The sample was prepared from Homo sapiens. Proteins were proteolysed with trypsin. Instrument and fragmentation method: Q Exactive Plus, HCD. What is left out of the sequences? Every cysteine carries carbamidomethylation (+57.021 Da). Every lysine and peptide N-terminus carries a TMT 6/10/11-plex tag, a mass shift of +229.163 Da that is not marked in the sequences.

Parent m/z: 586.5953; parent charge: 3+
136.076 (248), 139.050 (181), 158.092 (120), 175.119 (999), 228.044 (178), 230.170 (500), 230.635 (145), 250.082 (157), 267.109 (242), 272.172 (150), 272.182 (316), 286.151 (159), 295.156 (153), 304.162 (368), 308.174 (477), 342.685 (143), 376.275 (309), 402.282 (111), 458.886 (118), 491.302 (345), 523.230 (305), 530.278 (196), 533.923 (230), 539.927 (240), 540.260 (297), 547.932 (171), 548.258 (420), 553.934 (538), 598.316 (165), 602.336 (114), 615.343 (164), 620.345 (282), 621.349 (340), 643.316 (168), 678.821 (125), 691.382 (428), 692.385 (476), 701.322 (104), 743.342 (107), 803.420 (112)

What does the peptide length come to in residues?
It contains 11 residues.

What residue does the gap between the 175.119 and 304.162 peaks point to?
Delta = 129.043; match: glutamate (E) (residue mass 129.043).

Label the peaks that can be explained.
y_1 175.119 | p-H3PO4(3+) 553.934 | tag ion 230.170 | b_3(2+) 308.174 | y_2 304.162 | y_8-H3PO4(2+) 523.230 | b_3-NH3 598.316 | b_3 615.343 | y_2-H2O 286.151 | y_4(2+) 295.156 | y_3(2+) 230.635 | b_4-H3PO4(2+) 342.685 | b_9-H3PO4(2+) 678.821 | y_1-NH3 158.092 | b_10-H3PO4(2+) 743.342 | y_5-NH3 701.322

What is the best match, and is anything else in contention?
RNDS[Phospho]EEEERER, probability 0.99

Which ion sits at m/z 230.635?
At m/z 230.635: y_3(2+), corresponding to the last 3 residues (RER), charge 2+.